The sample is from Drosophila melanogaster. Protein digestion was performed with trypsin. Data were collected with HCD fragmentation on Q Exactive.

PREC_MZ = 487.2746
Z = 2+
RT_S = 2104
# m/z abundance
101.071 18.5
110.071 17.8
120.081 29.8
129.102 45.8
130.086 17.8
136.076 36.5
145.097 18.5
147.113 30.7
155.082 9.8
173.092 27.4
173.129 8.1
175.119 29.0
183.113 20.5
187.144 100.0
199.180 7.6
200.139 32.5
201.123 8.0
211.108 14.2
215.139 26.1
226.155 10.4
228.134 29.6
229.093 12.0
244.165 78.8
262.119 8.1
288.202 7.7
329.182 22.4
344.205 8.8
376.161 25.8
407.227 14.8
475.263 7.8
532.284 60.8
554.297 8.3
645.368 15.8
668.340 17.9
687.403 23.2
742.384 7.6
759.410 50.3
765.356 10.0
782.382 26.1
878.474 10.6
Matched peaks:
175.119  y1
475.263  y5
532.284  y6
645.368  y7
759.410  y8
215.139  b2
329.182  b3
742.384  y8-NH3
187.144  a2
Proposed sequence: TINIGAATGR - 0.99
Cleavages seen: 5 of 9
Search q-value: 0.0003
Taxon: Drosophila melanogaster
Order not fixed by the main ion series: T1-I2, A6-G9